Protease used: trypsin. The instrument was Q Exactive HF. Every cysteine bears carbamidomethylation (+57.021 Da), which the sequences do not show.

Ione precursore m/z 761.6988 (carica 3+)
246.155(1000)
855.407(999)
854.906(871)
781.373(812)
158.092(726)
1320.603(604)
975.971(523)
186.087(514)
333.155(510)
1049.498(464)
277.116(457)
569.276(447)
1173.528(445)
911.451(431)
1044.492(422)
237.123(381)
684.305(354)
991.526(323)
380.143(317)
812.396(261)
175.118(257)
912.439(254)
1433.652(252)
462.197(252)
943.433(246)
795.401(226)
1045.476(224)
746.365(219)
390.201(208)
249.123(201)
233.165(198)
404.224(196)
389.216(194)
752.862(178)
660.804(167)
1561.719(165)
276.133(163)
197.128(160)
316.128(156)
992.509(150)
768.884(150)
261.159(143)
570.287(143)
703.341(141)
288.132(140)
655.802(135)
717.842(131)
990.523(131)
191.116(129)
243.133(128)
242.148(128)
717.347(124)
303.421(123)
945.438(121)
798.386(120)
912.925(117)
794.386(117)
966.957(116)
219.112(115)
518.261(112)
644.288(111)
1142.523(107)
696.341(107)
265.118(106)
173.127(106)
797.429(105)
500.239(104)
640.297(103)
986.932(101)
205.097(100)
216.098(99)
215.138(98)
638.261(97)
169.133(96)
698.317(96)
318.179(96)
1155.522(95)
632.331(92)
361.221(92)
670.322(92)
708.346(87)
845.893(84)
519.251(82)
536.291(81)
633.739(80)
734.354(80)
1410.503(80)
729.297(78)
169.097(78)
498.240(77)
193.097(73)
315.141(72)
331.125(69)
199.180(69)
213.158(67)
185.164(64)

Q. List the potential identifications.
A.
1) NAFELFGALFETMKDAHDAR, very high, 99%

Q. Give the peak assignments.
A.
  175.118 y1
  246.155 y2
  498.240 y4
  569.276 y5
  684.305 y6
  812.396 y7
  943.433 y8
  1044.492 y9
  1173.528 y10
  1320.603 y11
  660.804 y11++
  717.347 y12++
  752.862 y13++
  1561.719 y14
  781.373 y14++
  854.906 y15++
  911.451 y16++
  975.971 y17++
  1049.498 y18++
  186.087 b2
  333.155 b3
  462.197 b4
  276.133 y5-H2O++
  794.386 y7-H2O
  1155.522 y10-H2O
  708.346 y12-H2O++
  845.893 y15-H2O++
  966.957 y17-H2O++
  315.141 b3-H2O
  316.128 b3-NH3
  158.092 a2
  191.116 int(AF-CO)
  205.097 int(FG)
  215.138 int(EL-CO)
  219.112 int(AF)
  233.165 int(LF-CO)
  242.148 int(GAL)
  243.133 int(EL)
  249.123 int(FE-CO)
  261.159 int(LF)
  277.116 int(FE)
  318.179 int(LFG)
  389.216 int(LFGA)
  390.201 int(FEL)
  855.407 y15++ 13C

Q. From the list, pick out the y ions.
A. y1, y2, y4, y5, y6, y7, y8, y9, y10, y11, y12, y13, y14, y15, y16, y17 and y18.

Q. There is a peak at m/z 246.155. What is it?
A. That's y2 at m/z 246.155, in other words the last 2 residues (AR), charge 1+.

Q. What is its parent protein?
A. PNPLA domain-containing protein (BATR1942_10570, A0ABM5LYP4), residues 222 to 241.